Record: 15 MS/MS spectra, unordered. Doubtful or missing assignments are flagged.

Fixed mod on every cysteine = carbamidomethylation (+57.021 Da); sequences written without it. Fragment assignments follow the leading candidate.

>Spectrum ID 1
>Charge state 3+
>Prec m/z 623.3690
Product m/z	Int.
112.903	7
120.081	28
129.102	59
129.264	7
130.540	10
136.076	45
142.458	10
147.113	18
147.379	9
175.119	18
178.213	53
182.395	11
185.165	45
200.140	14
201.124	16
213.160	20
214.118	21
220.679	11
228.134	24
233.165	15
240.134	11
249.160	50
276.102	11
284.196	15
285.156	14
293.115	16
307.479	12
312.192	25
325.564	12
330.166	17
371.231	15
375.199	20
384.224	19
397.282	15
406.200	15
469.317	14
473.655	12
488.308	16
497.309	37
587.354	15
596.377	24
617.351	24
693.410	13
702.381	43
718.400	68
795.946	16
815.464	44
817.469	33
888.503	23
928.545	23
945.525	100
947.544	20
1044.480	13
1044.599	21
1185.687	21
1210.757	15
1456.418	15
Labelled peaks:
y1-18	129.10
y1	147.11
a2	185.17
b2	213.16
int VGG	214.12
int GVA	228.13
int AVI	284.20
int GGVA	285.16
int VTE	330.17
y3-18	371.23
int INVG	384.22
a6	469.32
y4	488.31
b6	497.31
b7	596.38
y5	617.35
y6	718.40
y7	817.47
y8	888.50
y9	945.53
y10	1044.60
Proposed sequence: LVGGVAVINVGAVTEVELK picked at isotope +1 0.90
Share of listed intensity explained: 48%; Order not shown by the fragments: L1-V2, G3-A6, I8-N9, V16-L18

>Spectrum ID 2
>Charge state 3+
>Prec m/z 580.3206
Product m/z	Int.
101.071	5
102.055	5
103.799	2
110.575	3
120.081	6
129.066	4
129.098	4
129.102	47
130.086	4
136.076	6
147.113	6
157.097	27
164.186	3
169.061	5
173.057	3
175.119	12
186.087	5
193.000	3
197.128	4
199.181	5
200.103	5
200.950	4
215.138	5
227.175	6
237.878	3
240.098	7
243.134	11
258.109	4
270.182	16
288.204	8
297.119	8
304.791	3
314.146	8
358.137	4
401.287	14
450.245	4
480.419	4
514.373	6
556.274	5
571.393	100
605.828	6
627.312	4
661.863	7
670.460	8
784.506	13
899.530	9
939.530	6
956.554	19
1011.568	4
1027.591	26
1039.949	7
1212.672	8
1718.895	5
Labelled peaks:
imm(Q)	101.07
imm(E)	102.06
int AG	129.07
int VG-28	129.10
int VG	157.10
int GD	173.06
y1	175.12
int QG	186.09
int LL-28	199.18
int QA	200.10
int LE-28	215.14
int LL	227.18
int EQ-18	240.10
int LE	243.13
int EQ	258.11
int VGL	270.18
y2	288.20
int QGQ	314.15
int AGDN	358.14
y3	401.29
y4	514.37
y5	571.39
y13-18^2+	661.86
y6	670.46
y7	784.51
y8	899.53
y9-17	939.53
y9	956.55
y10	1027.59
y12	1212.67
Proposed sequence: (ac)-ILEQGQAGDNVGLLLR picked at isotope +1 0.95
Share of listed intensity explained: 79%; Order not shown by the fragments: I1-Q4, G5-Q6

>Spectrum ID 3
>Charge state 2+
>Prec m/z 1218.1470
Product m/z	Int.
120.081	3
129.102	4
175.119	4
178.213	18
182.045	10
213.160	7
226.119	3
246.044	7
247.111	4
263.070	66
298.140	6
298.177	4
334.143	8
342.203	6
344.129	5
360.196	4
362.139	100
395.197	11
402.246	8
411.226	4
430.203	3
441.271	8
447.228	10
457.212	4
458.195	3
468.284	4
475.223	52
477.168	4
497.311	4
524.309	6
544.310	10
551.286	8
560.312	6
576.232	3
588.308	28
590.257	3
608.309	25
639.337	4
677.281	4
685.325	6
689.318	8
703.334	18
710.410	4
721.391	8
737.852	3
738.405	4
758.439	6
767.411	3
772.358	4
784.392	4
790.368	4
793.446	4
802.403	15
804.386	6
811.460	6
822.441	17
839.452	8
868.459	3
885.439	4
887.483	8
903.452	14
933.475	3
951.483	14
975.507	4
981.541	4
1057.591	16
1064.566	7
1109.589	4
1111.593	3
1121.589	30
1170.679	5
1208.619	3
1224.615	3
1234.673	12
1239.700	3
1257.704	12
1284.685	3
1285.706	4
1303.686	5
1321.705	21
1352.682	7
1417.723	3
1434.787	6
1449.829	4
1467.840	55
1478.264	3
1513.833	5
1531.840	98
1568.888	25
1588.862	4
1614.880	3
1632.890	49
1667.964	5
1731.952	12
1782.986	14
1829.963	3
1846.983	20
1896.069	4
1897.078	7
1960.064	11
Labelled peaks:
y1-18	129.10
int VL	213.16
int M(ox)V	247.11
b2	263.07
b3-64	298.14
int VTP	298.18
a3	334.14
int LLD	342.20
b3-18	344.13
int M(ox)VL	360.20
b3	362.14
y3	395.20
b4-64	411.23
int VLLD	441.27
a4	447.23
b4-18	457.21
int PLSLG	468.28
b4	475.22
b5-64	524.31
y6-64	544.31
y5	551.29
a5	560.31
b5	588.31
y6	608.31
b6-64	639.34
b6-18	685.33
b6	703.33
y7	721.39
b7-64	738.41
y8-64	758.44
b7-18	784.39
b7	802.40
y8	822.44
b8-64	839.45
b8-18	885.44
y9-64	887.48
b8	903.45
y9-18	933.48
y9	951.48
y11-64	1057.59
y10	1064.57
y11	1121.59
y12-64	1170.68
y12	1234.67
y13-64	1257.70
y13-18	1303.69
y13	1321.71
y14	1434.79
y15-64	1467.84
y15-18	1513.83
y15	1531.84
y16-64	1568.89
y16-18	1614.88
y16	1632.89
y17-64	1667.96
y17	1731.95
y18-64	1782.99
y18-17	1829.96
y18	1846.98
y19-64	1896.07
y19-64 13C	1897.08
y19	1960.06
Proposed sequence: DM(ox)VLLDVTPLSLGIETLGGVM(ox)TK picked at isotope +1 0.99
Share of listed intensity explained: 84%; Order not shown by the fragments: D1-M2, G19-V20, M21-K23

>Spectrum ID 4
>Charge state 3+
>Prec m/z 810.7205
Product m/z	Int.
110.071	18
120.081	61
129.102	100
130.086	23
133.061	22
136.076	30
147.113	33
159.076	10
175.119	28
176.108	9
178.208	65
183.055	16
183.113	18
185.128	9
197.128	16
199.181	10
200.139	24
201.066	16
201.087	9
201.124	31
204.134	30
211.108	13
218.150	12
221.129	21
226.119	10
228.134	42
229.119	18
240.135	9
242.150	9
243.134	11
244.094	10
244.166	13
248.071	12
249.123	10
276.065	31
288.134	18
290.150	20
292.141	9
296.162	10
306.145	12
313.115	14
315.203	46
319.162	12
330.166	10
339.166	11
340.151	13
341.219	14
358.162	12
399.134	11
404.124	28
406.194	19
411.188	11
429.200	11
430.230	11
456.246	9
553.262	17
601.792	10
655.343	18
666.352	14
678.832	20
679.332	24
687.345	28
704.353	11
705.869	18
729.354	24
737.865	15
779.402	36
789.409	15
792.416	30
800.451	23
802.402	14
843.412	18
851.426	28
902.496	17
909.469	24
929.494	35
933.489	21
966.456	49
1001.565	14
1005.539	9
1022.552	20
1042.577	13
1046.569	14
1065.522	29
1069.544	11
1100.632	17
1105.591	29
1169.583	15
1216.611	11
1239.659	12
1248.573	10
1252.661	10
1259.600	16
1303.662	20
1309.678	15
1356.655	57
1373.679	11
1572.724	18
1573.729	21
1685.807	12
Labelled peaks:
imm(H)	110.07
imm(F)	120.08
y1	175.12
a2	248.07
b2	276.07
int PGH	292.14
int IDT	330.17
int EVE-18	340.15
int INI	341.22
int EVE	358.16
b3	404.12
int AEVE	429.20
int NIID	456.25
y10^2+	601.79
y12^2+	678.83
y12^2+ 13C	679.33
y6	704.35
y13^2+	729.35
y15^2+	843.41
y7	851.43
y8	966.46
y9	1065.52
y11	1259.60
y12	1356.66
y14	1572.72
y14 13C	1573.73
y15	1685.81
Proposed sequence: DCQINIIDTPGHVDFTAEVER picked at isotope +1 0.90
Share of listed intensity explained: 30%; Order not shown by the fragments: D1-C2, I4-I6, T16-E20

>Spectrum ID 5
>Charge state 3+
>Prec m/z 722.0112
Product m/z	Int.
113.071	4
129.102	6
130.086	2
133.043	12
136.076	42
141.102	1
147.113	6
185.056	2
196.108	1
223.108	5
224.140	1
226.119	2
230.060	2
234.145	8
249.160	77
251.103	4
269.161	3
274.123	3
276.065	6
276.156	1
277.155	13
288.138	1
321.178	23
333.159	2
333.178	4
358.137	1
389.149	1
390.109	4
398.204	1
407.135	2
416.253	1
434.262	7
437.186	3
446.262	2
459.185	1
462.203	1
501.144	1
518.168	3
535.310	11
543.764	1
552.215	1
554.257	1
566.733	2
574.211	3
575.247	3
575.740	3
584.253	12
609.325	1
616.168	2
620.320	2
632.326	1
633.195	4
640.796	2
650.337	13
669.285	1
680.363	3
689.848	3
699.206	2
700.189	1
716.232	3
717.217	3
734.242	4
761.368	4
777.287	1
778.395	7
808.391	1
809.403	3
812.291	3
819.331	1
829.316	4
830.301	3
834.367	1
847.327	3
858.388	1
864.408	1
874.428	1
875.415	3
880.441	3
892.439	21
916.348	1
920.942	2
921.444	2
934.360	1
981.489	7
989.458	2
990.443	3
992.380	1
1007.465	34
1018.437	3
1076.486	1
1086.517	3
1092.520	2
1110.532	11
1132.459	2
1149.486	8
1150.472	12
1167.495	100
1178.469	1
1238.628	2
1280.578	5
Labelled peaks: none
Proposed sequence: no confident match

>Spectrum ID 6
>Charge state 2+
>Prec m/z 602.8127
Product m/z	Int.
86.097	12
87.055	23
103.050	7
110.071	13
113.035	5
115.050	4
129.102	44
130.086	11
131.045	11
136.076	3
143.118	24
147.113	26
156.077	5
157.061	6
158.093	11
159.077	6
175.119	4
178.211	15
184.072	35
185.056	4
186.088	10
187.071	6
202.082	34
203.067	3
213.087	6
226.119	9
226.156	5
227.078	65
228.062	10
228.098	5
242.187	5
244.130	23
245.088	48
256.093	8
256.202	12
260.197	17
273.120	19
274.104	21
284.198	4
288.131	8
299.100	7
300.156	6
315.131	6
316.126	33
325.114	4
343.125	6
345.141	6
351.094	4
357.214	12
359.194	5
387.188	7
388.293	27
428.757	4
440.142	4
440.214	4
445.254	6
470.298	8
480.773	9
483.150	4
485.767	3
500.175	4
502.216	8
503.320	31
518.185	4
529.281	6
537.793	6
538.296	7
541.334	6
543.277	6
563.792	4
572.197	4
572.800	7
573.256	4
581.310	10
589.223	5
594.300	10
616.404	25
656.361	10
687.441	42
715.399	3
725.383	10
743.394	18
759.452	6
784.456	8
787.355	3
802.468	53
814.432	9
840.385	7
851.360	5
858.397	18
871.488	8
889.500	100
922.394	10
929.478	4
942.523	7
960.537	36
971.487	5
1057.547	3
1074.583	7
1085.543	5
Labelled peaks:
imm(L/I)	86.10
y1-18	129.10
y1-17	130.09
y1	147.11
y2-18	242.19
int N(deam)AS-18	256.09
y2	260.20
int N(deam)AS	274.10
int DAI	300.16
int ASDA	345.14
int IDK	357.21
int SDAI	387.19
y3	388.29
y8^2+	445.25
int IDKL	470.30
y9^2+	480.77
y4	503.32
y10-18^2+	529.28
parent-17^2+	594.30
y5	616.40
y6	687.44
y7-18	784.46
y7	802.47
y8-18	871.49
y8	889.50
y9-18	942.52
y9	960.54
y10-18	1057.55
Proposed sequence: (ac)-SN(deam)ASDAIDKLK 0.70; else (ac)-SNASDAIDKLK picked at isotope +1 0.20
The 1 Da shift has two readings: isotope or deamidation.

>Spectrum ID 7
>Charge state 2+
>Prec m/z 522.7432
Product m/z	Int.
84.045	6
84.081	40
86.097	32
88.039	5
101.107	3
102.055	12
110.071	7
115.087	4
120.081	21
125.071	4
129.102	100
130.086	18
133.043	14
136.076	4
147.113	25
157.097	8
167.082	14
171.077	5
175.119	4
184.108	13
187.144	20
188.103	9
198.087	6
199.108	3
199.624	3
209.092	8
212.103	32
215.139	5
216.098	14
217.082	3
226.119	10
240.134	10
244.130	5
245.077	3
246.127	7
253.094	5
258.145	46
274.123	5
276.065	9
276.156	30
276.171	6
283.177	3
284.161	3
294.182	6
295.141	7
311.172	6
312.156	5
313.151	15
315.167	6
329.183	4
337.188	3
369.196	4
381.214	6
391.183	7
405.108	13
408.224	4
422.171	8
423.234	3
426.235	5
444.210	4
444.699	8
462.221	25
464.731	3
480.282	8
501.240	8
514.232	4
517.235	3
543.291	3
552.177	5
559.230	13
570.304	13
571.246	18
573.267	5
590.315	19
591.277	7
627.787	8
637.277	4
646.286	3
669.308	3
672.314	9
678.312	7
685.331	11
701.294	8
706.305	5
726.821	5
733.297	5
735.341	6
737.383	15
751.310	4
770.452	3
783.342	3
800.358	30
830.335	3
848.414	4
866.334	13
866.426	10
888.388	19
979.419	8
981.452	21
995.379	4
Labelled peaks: none
Proposed sequence: not identified

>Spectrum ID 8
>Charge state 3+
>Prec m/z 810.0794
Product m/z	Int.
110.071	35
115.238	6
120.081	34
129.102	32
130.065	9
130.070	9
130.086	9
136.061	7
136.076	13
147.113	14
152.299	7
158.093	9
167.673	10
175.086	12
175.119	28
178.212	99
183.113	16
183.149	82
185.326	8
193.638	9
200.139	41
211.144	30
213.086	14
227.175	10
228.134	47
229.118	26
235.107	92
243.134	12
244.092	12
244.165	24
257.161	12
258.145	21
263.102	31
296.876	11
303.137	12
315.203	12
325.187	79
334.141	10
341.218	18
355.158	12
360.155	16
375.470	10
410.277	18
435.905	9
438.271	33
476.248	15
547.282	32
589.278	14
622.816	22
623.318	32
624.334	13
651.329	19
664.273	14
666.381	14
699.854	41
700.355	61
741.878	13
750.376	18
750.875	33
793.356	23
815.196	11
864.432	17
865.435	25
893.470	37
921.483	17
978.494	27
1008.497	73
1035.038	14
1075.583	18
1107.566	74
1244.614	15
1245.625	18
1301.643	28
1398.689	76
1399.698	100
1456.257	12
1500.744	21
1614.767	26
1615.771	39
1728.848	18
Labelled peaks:
imm(H)	110.07
imm(F)	120.08
y1-17	158.09
y1	175.12
a2	235.11
b2	263.10
int PIN	325.19
int INI	341.22
b3	360.16
int PINI	438.27
y10^2+	622.82
y10^2+ 13C	623.32
y11^2+	651.33
int PINIID	666.38
y12^2+	699.85
y12^2+ 13C	700.36
y13^2+	750.38
y13^2+ 13C	750.88
y15^2+	864.43
y7	893.47
y8	1008.50
y9	1107.57
y10	1244.61
y10 13C	1245.63
y11	1301.64
y12	1398.69
y12 13C	1399.70
y14	1614.77
y14 13C	1615.77
Proposed sequence: DFPINIIDTPGHVDFTIEVER picked at isotope +1 0.85
Share of listed intensity explained: 53%; Order not shown by the fragments: D1-F2, I4-I6, F15-E20

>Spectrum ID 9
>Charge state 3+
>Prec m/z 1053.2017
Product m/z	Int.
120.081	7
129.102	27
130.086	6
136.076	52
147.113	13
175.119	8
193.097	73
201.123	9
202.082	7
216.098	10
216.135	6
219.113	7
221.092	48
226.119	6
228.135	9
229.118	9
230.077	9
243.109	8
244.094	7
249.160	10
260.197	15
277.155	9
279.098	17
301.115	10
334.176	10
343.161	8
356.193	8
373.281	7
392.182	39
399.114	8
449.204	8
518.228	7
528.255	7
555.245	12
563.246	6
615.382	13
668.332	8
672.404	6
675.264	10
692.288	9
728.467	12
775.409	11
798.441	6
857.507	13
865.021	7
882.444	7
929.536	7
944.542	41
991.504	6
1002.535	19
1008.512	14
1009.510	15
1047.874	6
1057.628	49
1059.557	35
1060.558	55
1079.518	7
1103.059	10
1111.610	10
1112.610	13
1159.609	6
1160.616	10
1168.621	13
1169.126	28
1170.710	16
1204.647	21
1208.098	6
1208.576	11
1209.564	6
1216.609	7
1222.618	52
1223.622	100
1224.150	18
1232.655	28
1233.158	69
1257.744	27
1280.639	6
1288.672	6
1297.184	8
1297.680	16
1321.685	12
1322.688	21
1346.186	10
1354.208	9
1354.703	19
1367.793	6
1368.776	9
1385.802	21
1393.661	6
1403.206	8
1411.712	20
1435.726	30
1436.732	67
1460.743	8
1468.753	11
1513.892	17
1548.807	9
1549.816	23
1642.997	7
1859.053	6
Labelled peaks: none
Proposed sequence: no peptide assigned

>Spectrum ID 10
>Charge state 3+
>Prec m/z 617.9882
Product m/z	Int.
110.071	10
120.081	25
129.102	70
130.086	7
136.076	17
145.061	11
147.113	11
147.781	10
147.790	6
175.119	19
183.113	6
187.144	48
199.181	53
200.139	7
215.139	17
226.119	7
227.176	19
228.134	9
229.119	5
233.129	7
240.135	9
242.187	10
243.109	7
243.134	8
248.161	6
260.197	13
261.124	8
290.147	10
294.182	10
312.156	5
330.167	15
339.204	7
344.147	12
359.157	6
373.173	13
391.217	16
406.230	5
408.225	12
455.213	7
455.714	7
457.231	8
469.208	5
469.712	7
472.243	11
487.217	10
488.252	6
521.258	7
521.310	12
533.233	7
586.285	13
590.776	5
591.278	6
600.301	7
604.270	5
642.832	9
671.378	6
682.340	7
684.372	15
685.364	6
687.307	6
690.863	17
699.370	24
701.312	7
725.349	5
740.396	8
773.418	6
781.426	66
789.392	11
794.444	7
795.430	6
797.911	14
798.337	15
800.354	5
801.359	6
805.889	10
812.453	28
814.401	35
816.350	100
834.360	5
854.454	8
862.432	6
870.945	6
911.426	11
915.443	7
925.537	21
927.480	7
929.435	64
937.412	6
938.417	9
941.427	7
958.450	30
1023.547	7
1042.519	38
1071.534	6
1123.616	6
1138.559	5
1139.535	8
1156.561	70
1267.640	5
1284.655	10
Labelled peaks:
imm(F)	120.08
y1-18	129.10
y1-17	130.09
imm(Y)	136.08
y1	147.11
y2	294.18
y6^2+	391.22
y3	408.23
y4	521.31
y5	684.37
y5 13C	685.36
y12^2+	690.86
y13^2+	740.40
y6	781.43
y14-17^2+	789.39
y14^2+	797.91
y15^2+	854.45
y8	1023.55
Proposed sequence: (ac)-TLDVGGDKEIPYLNFK picked at isotope +1 0.99
Share of listed intensity explained: 23%; Order not shown by the fragments: G5-K8, E9-I10

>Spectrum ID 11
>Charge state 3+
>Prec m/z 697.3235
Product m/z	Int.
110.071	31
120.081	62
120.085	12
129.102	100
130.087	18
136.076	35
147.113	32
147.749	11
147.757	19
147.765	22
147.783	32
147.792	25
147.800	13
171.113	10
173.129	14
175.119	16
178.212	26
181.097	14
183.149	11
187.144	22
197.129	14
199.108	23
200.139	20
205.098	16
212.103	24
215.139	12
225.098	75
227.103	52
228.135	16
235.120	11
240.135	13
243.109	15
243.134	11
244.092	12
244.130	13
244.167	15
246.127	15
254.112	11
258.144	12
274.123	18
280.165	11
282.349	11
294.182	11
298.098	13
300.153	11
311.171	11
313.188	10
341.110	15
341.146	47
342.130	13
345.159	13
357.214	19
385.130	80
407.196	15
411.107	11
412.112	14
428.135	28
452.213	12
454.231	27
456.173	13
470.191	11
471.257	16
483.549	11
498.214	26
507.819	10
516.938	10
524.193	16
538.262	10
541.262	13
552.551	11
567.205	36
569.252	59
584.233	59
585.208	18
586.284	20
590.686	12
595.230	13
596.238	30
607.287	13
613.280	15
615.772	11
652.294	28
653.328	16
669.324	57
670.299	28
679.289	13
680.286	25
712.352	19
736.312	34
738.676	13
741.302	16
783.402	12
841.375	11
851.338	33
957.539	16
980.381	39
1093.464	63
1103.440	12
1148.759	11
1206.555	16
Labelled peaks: none
Proposed sequence: no confident match

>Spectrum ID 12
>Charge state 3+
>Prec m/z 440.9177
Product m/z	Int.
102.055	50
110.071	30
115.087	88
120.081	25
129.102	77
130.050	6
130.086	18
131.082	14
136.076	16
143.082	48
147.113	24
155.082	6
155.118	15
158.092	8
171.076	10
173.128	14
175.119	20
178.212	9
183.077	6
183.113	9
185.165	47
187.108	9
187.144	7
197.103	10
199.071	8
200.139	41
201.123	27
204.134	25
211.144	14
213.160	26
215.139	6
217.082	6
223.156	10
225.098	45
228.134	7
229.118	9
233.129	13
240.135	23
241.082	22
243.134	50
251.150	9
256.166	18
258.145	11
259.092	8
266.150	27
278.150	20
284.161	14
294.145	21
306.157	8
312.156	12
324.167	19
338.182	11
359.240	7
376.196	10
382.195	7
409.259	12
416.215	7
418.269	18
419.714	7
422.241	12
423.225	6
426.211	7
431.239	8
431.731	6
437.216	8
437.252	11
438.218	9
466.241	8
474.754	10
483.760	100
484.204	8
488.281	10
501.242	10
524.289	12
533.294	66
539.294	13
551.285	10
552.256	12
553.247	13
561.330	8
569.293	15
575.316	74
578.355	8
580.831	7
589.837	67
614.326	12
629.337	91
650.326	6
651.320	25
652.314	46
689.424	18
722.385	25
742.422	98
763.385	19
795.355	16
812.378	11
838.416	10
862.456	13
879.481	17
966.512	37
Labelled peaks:
imm(H)	110.07
y1-18	129.10
y1-17	130.09
y1	147.11
y2-17	187.11
y2	204.13
y5-17^2+	278.15
int VSH-18	306.16
int VSH	324.17
int SHL	338.18
y4	416.22
int GRPD	426.21
y8-18^2+	431.24
y8-17^2+	431.73
int LVSH	437.25
y9-18^2+	474.75
y9^2+	483.76
y10-18^2+	524.29
y10^2+	533.29
y11-18^2+	580.83
y11^2+	589.84
y6	629.34
y7	742.42
y8-17	862.46
y8	879.48
y9	966.51
Proposed sequence: (ac)-VLVSHLGRPDGK picked at isotope +1 0.90
Share of listed intensity explained: 38%; Order not shown by the fragments: G7-R8, P9-D10

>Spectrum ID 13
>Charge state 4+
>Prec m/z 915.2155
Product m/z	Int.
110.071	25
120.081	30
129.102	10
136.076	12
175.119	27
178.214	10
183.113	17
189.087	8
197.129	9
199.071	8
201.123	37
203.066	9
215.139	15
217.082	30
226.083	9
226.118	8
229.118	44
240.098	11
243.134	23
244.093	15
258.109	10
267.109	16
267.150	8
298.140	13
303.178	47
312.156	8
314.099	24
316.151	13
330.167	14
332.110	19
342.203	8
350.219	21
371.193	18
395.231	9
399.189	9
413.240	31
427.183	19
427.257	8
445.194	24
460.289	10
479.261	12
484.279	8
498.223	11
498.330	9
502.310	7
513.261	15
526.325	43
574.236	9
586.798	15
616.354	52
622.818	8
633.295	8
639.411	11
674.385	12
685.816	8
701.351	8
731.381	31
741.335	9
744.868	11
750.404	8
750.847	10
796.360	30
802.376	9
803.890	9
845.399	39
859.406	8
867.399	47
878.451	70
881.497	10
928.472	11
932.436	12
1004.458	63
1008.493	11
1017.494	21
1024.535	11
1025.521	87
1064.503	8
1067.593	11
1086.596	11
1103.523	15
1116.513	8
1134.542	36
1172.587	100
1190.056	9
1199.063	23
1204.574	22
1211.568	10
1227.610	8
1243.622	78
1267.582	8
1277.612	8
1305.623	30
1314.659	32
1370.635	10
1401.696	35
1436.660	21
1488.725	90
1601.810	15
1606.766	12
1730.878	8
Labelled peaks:
imm(H)	110.07
imm(F)	120.08
imm(Y)	136.08
y1	175.12
y2	303.18
int VLH	350.22
int IEQ	371.19
int VLHE	479.26
y5	633.30
y6	796.36
y14^2+	803.89
y22^3+	845.40
y15-17^2+	859.41
y7	867.40
y16^2+	932.44
y8	1004.46
y18^2+	1017.49
b18^2+	1025.52
y9	1103.52
y20^2+	1134.54
y21-18^2+	1190.06
y21^2+	1199.06
y10	1204.57
y22^2+	1267.58
y11	1305.62
y12	1436.66
y14	1606.77
Proposed sequence: (ac)-NCLAPLAKVLHESFGIEQGLMTTVHAYTNDQR picked at isotope +2 0.90
Share of listed intensity explained: 34%; Order not shown by the fragments: N1-L10, S13-F14, G15-I16, E17-Q18, G19-L20, T28-D30

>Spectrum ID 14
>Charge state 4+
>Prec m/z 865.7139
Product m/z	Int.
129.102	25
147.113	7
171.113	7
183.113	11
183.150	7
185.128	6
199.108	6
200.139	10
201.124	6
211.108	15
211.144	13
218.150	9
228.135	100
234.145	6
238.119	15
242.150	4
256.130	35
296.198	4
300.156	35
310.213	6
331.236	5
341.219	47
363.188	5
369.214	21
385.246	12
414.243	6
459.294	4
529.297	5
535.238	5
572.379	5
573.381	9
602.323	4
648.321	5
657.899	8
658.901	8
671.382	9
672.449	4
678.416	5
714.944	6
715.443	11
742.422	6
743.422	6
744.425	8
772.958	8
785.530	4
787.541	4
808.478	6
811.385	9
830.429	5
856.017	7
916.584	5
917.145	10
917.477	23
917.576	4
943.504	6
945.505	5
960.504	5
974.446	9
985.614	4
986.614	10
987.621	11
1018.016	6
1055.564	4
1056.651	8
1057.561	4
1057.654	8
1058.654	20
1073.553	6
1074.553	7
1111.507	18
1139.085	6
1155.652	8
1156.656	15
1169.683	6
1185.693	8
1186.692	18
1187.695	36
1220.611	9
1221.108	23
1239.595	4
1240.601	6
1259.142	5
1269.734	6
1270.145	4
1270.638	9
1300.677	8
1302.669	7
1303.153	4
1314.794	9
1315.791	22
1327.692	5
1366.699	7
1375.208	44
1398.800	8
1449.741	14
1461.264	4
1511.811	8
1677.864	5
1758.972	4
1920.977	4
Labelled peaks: none
Proposed sequence: not identified

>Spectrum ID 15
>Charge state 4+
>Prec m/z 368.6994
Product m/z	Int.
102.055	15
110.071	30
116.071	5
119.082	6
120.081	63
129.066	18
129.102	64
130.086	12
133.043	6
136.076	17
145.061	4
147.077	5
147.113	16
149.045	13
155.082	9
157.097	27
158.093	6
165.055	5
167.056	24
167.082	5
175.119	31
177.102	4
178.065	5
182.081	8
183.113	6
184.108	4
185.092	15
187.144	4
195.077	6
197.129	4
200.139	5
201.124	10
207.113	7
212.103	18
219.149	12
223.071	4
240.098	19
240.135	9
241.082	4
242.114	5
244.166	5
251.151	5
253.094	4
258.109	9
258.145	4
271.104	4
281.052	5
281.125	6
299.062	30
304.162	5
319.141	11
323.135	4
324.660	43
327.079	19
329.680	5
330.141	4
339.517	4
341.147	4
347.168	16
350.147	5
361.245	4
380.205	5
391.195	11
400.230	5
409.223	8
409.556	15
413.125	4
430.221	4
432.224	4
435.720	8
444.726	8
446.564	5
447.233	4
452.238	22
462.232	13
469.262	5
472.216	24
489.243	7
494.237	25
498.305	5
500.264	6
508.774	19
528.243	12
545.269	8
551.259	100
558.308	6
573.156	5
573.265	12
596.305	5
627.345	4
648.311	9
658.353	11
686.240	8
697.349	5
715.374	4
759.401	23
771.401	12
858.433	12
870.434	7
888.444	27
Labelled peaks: none
Proposed sequence: no confident match

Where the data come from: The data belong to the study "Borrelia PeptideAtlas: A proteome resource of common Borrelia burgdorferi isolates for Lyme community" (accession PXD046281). Biological source: Borreliella burgdorferi. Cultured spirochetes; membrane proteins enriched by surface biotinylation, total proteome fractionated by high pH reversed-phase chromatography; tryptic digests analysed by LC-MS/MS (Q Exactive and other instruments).